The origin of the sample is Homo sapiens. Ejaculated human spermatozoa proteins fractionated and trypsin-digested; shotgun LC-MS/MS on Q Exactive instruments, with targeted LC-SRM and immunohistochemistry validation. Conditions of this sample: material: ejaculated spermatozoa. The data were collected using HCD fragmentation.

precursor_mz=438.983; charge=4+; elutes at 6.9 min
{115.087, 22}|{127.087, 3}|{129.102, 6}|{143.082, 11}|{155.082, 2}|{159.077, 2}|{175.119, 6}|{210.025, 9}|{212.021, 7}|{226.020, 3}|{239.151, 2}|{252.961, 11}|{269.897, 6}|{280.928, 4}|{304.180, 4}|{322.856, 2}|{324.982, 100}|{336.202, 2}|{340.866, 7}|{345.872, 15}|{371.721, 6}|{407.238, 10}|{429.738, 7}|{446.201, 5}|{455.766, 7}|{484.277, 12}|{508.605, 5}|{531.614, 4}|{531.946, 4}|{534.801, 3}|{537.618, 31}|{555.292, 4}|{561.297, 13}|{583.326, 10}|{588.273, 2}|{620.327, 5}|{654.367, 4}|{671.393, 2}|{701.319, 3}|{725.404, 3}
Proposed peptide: AASSRDPTGPAAGPSRVR
Assignment confidence: 0.99
Modifications: none | Monoisotopic mass: 1751.9027 Da | Share of listed intensity explained: 45% | Protein: Ferritin, mitochondrial (FTMT, Q8N4E7) | Organism: Homo sapiens | Precursor neutral mass: 1751.903 Da
What each peak is: 175.119 = y1, 671.393 = y6, 336.202 = y6 2+, 371.721 = y7 2+, 407.238 = y8 2+, 455.766 = y9 2+, 304.180 = y9 3+, 484.277 = y10 2+, 534.801 = y11 2+, 583.326 = y12 2+, 508.605 = y15 3+, 537.618 = y16 3+, 561.297 = y17 3+, 143.082 = b2, 588.273 = b6, 654.367 = y6-NH3, 725.404 = y7-NH3, 115.087 = a2, 127.087 = internal GP-CO, 155.082 = internal GP, 159.077 = internal AS, 446.201 = internal SSRD